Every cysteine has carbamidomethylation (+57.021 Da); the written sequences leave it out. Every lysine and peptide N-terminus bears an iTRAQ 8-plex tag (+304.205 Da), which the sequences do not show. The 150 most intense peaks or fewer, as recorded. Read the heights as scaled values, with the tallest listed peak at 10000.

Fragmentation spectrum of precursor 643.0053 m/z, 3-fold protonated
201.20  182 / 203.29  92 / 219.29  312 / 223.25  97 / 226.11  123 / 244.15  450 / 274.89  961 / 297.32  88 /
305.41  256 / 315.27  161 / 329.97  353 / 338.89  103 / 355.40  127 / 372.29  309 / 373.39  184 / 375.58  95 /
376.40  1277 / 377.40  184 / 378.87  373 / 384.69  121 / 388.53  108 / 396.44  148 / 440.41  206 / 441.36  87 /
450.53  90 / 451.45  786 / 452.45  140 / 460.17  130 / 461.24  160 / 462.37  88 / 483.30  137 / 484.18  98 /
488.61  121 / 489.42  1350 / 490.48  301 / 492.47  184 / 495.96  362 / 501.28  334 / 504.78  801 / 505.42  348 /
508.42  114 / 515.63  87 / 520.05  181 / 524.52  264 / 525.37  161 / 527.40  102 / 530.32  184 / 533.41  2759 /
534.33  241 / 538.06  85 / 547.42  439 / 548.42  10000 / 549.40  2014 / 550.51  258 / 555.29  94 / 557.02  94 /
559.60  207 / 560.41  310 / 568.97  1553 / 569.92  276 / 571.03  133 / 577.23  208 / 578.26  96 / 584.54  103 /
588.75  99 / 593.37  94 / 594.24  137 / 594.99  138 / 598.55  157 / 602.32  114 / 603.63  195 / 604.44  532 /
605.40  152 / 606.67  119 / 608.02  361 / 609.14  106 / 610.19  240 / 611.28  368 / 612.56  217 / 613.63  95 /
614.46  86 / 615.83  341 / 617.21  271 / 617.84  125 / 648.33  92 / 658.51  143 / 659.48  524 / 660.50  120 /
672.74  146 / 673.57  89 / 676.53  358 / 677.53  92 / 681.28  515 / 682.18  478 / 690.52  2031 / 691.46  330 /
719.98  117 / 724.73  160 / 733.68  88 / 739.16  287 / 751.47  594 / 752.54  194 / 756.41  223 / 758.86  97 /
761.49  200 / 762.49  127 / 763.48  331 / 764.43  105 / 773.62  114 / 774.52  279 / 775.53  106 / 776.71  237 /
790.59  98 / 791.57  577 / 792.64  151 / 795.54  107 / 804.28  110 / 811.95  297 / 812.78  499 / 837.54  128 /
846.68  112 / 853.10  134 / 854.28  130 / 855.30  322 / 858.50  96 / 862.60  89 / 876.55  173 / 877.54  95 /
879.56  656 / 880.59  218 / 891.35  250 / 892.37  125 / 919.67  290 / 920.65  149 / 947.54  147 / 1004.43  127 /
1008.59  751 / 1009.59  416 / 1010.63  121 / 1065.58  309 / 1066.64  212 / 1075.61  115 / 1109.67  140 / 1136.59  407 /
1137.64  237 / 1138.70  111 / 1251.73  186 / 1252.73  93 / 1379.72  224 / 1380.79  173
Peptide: ALDM[Oxidation]QEGADQPK
Assignment confidence: confident, 99%
Explained intensity: 61%
Backbone bonds with an ion: 11 of 11
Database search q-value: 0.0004
Peak assignments: 274.89: y2 2+, 376.40: b1, 377.40: b1 isotope, 451.45: y1, 452.45: y1 isotope, 489.42: b2, 490.48: b2 isotope, 504.78: b6 2+, 533.41: b7 2+, 548.42: y2, 549.40: y2 isotope, 568.97: b8 2+, 604.44: b3, 605.40: b3 isotope, 659.48: y3-NH3, 660.50: y3-NH3 isotope, 676.53: y3, 677.53: y3 isotope, 690.52: b10 2+, 751.47: b4, 752.54: b4 isotope, 774.52: y4-NH3, 775.53: y4-NH3 isotope, 776.71: y11 2+, 791.57: y4, 792.64: y4 isotope, 879.56: b5, 880.59: b5 isotope, 919.67: y6, 920.65: y6 isotope, 1008.59: b6, 1009.59: b6 isotope, 1065.58: b7, 1066.64: b7 isotope, 1136.59: b8, 1137.64: b8 isotope, 1379.72: b10, 1380.79: b10 isotope

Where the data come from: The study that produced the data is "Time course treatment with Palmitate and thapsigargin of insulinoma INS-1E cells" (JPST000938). Organism(s): Rattus rattus. Digestion of the proteins employed trypsin. Measured on LTQ Orbitrap Velos (CID). Fragment tolerance: 0.5 m/z.